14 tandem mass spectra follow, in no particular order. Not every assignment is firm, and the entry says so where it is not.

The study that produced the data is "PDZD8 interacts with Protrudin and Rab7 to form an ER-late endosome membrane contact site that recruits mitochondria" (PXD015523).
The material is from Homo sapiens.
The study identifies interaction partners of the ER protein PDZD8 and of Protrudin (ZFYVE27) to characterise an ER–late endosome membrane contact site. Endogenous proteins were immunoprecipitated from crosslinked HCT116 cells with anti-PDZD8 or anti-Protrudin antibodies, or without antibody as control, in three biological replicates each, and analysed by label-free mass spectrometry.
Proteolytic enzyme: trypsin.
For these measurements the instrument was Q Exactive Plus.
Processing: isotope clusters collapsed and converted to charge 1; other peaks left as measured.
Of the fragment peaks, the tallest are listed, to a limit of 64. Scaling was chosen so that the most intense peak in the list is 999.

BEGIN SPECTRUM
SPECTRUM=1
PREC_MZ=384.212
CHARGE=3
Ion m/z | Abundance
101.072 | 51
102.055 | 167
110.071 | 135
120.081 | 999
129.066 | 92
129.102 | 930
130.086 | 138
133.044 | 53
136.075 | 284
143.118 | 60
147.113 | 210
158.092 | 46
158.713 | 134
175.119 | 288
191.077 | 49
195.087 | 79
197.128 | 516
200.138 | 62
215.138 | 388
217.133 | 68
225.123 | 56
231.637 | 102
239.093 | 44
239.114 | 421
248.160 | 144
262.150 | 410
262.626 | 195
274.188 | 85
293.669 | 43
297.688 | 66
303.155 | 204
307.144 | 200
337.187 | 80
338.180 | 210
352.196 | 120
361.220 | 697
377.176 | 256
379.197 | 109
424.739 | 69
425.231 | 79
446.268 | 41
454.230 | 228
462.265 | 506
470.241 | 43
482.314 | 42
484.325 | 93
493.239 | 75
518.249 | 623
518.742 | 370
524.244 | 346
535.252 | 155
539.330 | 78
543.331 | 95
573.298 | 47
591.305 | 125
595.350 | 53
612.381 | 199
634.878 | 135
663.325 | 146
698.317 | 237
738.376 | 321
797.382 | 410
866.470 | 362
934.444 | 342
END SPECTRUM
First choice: NGLKFETSVR (99%)
Share of listed intensity explained: 29%; Backbone bonds with an ion: 7 of 9; Measured neutral mass: 1149.614 Da
Fragment assignments: 102.055 is immonium E, 120.081 is immonium F, 158.092 is y1-17, 175.119 is y1, 231.637 is y4^2+, 274.188 is y2, 361.220 is y3, 424.739 is y7-18^2+, 425.231 is y7-17^2+, 462.265 is y4, 573.298 is y5-18, 591.305 is y5, 738.376 is y6, 866.470 is y7

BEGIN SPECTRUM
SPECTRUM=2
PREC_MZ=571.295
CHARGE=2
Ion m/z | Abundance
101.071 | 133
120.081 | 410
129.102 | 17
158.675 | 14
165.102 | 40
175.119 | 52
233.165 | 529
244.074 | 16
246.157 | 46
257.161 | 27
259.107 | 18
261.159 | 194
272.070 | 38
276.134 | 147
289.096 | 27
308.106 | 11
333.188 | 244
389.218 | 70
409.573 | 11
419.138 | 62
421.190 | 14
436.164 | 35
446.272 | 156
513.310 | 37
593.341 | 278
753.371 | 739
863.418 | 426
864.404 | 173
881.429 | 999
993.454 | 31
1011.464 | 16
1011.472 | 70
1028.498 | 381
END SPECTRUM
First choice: IFQC(+57.02)FLSAR (99%)
Share of listed intensity explained: 94%; Backbone bonds with an ion: 8 of 8; Measured neutral mass: 1140.575 Da
Fragment assignments: 101.071 is immonium Q, 120.081 is immonium F, 175.119 is y1, 233.165 is a2, 246.157 is y2, 261.159 is b2, 276.134 is FQ internal, 289.096 is QC(+57.02) internal, 308.106 is C(+57.02)F internal, 333.188 is y3, 389.218 is b3, 421.190 is C(+57.02)FL internal, 436.164 is FQC(+57.02) internal, 446.272 is y4, 593.341 is y5, 753.371 is y6, 863.418 is y7-18, 864.404 is y7-17, 881.429 is y7, 1011.472 is y8-17, 1028.498 is y8

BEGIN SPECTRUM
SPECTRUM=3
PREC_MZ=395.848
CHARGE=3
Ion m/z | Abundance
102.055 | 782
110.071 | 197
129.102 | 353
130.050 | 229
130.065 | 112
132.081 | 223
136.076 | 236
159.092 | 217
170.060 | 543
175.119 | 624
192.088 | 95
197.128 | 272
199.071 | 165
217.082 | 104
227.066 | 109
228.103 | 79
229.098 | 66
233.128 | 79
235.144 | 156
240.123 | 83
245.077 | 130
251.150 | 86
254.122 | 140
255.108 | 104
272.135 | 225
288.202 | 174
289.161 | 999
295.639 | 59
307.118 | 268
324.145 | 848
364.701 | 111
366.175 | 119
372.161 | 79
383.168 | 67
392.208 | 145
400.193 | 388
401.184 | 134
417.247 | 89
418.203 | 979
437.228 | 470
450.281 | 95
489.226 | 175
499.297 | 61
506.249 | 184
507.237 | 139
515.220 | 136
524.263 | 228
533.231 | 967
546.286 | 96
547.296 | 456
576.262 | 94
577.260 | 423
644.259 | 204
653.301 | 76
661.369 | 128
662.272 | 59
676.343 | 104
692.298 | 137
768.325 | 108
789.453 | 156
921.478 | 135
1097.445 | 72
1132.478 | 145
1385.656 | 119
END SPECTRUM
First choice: WHLSEDENR (99%)
Share of listed intensity explained: 56%; Backbone bonds with an ion: 7 of 8; Measured neutral mass: 1184.522 Da
Fragment assignments: 102.055 is immonium E, 110.071 is immonium H, 159.092 is immonium W, 175.119 is y1, 199.071 is SE-18 internal, 217.082 is SE internal, 227.066 is ED-18 internal, 245.077 is ED internal, 251.150 is HL internal, 272.135 is y2-17, 289.161 is y2, 324.145 is b2, 400.193 is y3-18, 418.203 is y3, 437.228 is b3, 506.249 is b4-18, 515.220 is y4-18, 524.263 is b4, 533.231 is y4, 644.259 is y5-18, 653.301 is b5, 662.272 is y5, 768.325 is b6

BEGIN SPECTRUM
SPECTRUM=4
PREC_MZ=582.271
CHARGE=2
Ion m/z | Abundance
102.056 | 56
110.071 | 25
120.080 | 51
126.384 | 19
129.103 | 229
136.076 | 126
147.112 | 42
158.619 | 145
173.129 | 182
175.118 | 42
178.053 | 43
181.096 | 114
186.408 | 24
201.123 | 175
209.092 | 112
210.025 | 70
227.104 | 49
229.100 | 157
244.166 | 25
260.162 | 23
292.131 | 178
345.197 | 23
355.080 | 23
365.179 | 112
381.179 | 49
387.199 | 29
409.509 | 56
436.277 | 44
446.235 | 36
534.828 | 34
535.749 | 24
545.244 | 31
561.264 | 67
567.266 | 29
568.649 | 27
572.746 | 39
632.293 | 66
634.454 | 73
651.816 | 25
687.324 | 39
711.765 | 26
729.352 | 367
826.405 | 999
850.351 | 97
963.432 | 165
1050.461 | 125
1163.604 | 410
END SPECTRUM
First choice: (-17.03)-QPEPPADEAAR (99%)
Share of listed intensity explained: 41%; Backbone bonds with an ion: 7 of 10; Measured neutral mass: 1162.527 Da
Fragment assignments: 102.056 is immonium E, 175.118 is y1, 181.096 is a2, 209.092 is b2, 365.179 is y7^2+, 381.179 is PPAD internal, 446.235 is y4, 561.264 is y5, 632.293 is y6, 729.352 is y7, 826.405 is y8

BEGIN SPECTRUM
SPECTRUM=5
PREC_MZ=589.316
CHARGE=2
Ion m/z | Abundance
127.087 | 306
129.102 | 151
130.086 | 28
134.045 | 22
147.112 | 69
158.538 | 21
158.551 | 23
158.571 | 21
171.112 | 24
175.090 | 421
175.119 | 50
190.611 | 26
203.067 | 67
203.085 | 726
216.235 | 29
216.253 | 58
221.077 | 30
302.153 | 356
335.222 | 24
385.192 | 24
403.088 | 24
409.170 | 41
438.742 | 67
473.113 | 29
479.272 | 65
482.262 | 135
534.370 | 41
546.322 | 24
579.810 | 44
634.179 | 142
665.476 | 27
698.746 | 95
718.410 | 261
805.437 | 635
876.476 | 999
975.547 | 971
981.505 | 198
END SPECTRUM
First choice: AMVASGSELGKK (90%)
Share of listed intensity explained: 76%; Backbone bonds with an ion: 5 of 11; Measured neutral mass: 1176.617 Da
Fragment assignments: 129.102 is y1-18, 130.086 is y1-17, 147.112 is y1, 171.112 is VA internal, 175.090 is a2, 203.085 is b2, 302.153 is b3, 438.742 is y9^2+, 479.272 is y10-18^2+, 718.410 is y7, 805.437 is y8, 876.476 is y9, 975.547 is y10

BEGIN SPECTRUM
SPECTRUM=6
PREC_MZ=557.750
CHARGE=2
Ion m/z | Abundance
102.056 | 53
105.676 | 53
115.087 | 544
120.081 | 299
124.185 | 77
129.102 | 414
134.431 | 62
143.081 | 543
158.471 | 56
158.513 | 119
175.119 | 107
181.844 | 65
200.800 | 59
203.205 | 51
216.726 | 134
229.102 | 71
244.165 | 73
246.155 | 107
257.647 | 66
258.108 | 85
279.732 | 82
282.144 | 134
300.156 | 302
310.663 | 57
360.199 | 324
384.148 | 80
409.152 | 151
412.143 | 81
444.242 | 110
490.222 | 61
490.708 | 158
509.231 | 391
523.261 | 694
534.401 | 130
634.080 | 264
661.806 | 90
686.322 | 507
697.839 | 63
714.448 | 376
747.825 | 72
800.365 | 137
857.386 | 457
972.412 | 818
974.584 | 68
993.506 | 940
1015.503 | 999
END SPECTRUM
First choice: AADGNYYNAR (99%)
Share of listed intensity explained: 42%; Backbone bonds with an ion: 8 of 9; Measured neutral mass: 1113.485 Da
Fragment assignments: 115.087 is a2, 143.081 is b2, 175.119 is y1, 246.155 is y2, 258.108 is b3, 360.199 is y3, 412.143 is b5-17, 523.261 is y4, 686.322 is y5, 800.365 is y6, 857.386 is y7, 972.412 is y8

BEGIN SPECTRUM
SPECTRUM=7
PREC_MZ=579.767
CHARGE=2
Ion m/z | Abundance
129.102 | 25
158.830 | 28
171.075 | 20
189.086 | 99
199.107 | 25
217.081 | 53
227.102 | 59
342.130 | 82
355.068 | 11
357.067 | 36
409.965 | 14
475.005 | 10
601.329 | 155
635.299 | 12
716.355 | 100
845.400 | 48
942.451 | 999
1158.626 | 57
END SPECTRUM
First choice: SEPEDPVTER (90%)
Share of listed intensity explained: 88%; Backbone bonds with an ion: 4 of 9; Measured neutral mass: 1157.519 Da
Fragment assignments: 189.086 is a2, 199.107 is EP-28 internal, 217.081 is b2, 227.102 is EP internal, 342.130 is PED internal, 601.329 is y5, 716.355 is y6, 845.400 is y7, 942.451 is y8

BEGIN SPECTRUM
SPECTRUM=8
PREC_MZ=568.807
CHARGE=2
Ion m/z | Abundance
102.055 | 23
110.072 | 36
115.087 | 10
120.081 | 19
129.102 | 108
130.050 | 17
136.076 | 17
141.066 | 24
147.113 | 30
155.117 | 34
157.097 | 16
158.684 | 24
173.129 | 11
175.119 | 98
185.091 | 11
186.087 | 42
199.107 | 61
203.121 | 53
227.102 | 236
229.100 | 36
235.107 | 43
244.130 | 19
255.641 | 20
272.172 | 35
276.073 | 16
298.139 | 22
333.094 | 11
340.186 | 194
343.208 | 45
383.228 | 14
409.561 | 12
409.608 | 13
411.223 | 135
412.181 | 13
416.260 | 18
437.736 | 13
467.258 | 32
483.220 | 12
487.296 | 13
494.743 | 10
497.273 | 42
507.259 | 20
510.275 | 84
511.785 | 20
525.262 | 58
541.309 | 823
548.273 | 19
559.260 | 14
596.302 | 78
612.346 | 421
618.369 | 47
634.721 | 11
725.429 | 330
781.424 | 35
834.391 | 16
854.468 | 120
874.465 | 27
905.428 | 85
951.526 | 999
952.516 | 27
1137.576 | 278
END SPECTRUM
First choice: GGAPELAPTPAR (99%)
Share of listed intensity explained: 74%; Backbone bonds with an ion: 8 of 11; Measured neutral mass: 1135.599 Da
Fragment assignments: 102.055 is immonium E, 175.119 is y1, 186.087 is b3, 199.107 is PT internal, 227.102 is PE internal, 298.139 is APE internal, 340.186 is PEL internal, 343.208 is y3, 383.228 is LAPT internal, 411.223 is APEL internal, 412.181 is b5, 467.258 is y9-18^2+, 497.273 is a6, 507.259 is b6-18, 511.785 is y10^2+, 525.262 is b6, 541.309 is y5, 596.302 is b7, 612.346 is y6, 725.429 is y7, 854.468 is y8, 951.526 is y9

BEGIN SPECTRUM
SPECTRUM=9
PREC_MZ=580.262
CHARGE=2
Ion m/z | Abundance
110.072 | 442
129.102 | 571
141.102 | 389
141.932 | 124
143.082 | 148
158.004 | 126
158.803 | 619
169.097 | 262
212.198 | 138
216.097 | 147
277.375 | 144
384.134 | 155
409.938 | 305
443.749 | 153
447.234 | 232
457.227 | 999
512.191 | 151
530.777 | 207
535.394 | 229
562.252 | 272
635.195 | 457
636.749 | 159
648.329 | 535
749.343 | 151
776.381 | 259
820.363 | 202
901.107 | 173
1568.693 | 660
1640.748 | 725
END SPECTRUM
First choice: DMHQGSELSR (90%)
Share of listed intensity explained: 28%; Backbone bonds with an ion: 3 of 9; Measured neutral mass: 1158.509 Da
Fragment assignments: 110.072 is immonium H, 384.134 is b3, 457.227 is y8^2+, 512.191 is b4, 648.329 is y6, 776.381 is y7

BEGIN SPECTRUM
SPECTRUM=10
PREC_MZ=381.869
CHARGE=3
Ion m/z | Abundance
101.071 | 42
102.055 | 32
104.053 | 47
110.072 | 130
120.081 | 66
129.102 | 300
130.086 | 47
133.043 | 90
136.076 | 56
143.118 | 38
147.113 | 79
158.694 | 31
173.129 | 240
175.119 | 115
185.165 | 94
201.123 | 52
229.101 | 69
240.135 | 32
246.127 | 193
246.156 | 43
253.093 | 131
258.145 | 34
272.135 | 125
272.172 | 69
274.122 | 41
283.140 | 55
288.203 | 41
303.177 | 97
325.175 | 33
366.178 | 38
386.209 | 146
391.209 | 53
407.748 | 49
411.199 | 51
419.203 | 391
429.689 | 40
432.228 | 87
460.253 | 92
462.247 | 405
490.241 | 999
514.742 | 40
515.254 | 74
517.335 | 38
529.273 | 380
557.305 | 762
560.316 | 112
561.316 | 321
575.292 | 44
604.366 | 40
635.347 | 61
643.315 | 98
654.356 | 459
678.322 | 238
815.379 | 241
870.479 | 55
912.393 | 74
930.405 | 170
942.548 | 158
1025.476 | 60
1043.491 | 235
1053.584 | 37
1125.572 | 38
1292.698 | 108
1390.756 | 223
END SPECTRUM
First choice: C(+57.02)LVKNPEQR (90%)
Share of listed intensity explained: 15%; Backbone bonds with an ion: 6 of 8; Measured neutral mass: 1142.585 Da
Fragment assignments: 101.071 is immonium Q, 102.055 is immonium E, 133.043 is a1, 175.119 is y1, 246.127 is a2, 274.122 is b2, 303.177 is y2, 386.209 is y6^2+, 529.273 is y4, 643.315 is y5, 870.479 is y7
Likely interfering peptide: RDFAPPGQQK, charge 3, m/z 381.87; its peaks: 147.113 is y1, 272.135 is b2, 419.203 is b3, 460.253 is y4, 490.241 is b4, 557.305 is y5, 654.356 is y6

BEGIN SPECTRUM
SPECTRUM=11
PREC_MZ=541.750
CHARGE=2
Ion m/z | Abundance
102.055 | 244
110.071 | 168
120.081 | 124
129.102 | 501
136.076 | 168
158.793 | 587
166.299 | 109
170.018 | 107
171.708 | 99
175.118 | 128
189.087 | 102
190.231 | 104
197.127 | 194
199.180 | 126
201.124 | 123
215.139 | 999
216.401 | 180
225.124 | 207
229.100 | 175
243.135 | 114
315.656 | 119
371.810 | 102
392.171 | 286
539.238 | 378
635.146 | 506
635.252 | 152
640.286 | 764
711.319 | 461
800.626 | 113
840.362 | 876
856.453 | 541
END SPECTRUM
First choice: ELEATFGC(+57.02)R (99%)
Share of listed intensity explained: 52%; Backbone bonds with an ion: 6 of 8; Measured neutral mass: 1081.485 Da
Fragment assignments: 102.055 is a1, 120.081 is immonium F, 175.118 is y1, 215.139 is a2, 225.124 is b2-18, 243.135 is b2, 392.171 is y3, 539.238 is y4, 640.286 is y5, 711.319 is y6, 840.362 is y7

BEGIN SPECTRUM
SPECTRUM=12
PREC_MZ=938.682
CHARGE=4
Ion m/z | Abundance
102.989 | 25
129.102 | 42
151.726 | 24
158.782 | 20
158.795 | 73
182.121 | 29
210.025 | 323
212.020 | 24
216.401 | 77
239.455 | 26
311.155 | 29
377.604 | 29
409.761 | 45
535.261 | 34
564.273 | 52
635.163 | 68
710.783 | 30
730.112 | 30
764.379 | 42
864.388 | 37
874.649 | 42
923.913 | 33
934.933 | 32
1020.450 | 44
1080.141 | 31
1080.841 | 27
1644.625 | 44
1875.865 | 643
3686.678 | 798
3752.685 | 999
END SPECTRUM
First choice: KEKEEEELFPESERPEMLSEQEHM(+15.99)SISGSSAR (30%); KEKEEEELFPESERPEM(+15.99)LSEQEHMSISGSSAR (25%)
These differ only in where the modification sits.
Measured neutral mass: 3750.699 Da
Fragment assignments (first sequence): 564.273 is y6, 764.379 is y8

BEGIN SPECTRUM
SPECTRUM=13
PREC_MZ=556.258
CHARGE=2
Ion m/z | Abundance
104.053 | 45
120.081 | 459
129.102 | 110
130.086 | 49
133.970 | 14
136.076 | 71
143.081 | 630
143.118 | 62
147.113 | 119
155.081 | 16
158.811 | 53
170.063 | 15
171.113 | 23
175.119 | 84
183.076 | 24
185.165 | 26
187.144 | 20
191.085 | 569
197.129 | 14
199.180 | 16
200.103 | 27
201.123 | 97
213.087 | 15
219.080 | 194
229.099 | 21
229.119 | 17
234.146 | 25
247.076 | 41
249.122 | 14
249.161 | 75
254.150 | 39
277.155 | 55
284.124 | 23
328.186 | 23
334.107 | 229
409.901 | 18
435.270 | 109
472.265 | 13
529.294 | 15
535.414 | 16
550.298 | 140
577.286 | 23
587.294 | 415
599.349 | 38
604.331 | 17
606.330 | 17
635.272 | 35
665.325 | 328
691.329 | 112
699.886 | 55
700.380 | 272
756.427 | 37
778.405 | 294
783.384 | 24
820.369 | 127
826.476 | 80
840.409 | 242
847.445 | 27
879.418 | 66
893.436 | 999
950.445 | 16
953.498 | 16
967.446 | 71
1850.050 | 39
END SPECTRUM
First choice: SMDIDDFIR (99%)
Share of listed intensity explained: 52%; Backbone bonds with an ion: 6 of 8; Measured neutral mass: 1110.501 Da
Fragment assignments: 104.053 is immonium M, 120.081 is immonium F, 175.119 is y1, 191.085 is a2, 201.123 is DI-28 internal, 219.080 is b2, 229.119 is DI internal, 247.076 is MD internal, 334.107 is b3, 435.270 is y3, 550.298 is y4, 665.325 is y5, 778.405 is y6, 893.436 is y7

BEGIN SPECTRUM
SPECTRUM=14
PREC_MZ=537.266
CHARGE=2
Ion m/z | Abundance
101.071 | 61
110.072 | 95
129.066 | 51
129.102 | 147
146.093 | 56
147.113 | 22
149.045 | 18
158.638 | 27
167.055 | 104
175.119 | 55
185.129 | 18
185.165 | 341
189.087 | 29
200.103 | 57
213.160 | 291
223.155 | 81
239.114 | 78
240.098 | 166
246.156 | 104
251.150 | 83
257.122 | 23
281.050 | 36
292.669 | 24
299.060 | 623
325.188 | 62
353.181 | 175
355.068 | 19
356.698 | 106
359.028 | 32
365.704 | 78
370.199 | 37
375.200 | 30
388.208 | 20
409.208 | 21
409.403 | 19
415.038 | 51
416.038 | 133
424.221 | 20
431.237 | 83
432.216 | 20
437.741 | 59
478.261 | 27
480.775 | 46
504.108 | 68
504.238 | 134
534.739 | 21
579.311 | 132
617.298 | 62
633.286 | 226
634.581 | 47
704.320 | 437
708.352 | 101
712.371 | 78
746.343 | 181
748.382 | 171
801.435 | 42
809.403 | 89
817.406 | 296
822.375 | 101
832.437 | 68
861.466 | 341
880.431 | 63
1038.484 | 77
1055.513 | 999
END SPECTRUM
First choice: QQLAEEEAR (99%)
Share of listed intensity explained: 25%; Backbone bonds with an ion: 7 of 8; Measured neutral mass: 1072.517 Da
Fragment assignments: 101.071 is a1, 175.119 is y1, 239.114 is b2-18, 240.098 is b2-17, 246.156 is y2, 257.122 is b2, 353.181 is b3-17, 375.200 is y3, 409.208 is y7^2+, 424.221 is b4-17, 504.238 is y4, 633.286 is y5, 704.320 is y6, 817.406 is y7